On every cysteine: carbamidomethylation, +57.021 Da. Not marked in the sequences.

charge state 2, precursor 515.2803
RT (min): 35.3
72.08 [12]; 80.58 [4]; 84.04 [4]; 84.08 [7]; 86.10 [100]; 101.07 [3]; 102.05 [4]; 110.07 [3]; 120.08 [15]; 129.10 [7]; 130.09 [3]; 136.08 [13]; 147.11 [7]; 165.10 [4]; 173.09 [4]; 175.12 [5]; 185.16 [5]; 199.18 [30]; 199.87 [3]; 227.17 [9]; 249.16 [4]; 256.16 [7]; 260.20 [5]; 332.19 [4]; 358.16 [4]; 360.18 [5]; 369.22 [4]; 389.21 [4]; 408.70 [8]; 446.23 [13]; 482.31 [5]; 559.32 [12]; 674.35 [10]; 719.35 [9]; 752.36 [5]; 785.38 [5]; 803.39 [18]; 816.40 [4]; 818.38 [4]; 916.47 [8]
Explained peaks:
imm L/I 86.10
a2 199.18
y8 803.39
y5 446.23
y6 559.32
y7 674.35
b2 227.17
y9 916.47
y1-H2O 129.10
imm K-NH3 84.08
y1 147.11
y8-H2O 785.38
y4 389.21
imm E 102.05
imm E-H2O 84.04
int(LED) 358.16
y3 332.19
imm Q 101.07
y1-NH3 130.09
Rank 1: ILEDIGGGQK [near certain]
Modified residues: none | Calculated mass: 1028.5502 Da | Precursor mass error: -4.1 ppm | Protein's organism: Bos taurus | Order taken from the database: G8-Q9

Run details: The biological source of the sample is Bos taurus. The study asks how infection with the parasite Theileria annulata changes the protein cargo of extracellular vesicles released by host cells. EV were isolated from a bovine lymphosarcoma cell line (BL20) and the same line infected in vitro with T. annulata (TBL20), with six biological replicates each, and compared by label-free proteomics. Cells incubated 12 h in RPMI with 20% EV-depleted FCS; EV isolated from supernatant by ultracentrifugation, trypsin-digested; nanoLC-MS/MS on Q Exactive HF with Ultimate 3000; label-free quantification in Progenesis QI, Mascot search. The sample: strain: TBL20 (BL20 infected with Theileria annulata Hissar); material: extracellular vesicles from culture supernatant; treatment: Theileria annulata infection; time: 12 hours conditioning; medium: RPMI with 20% EV-depleted fetal calf serum; extract: ultracentrifugation EV pellet, tryptic digest. Digestion protease: trypsin.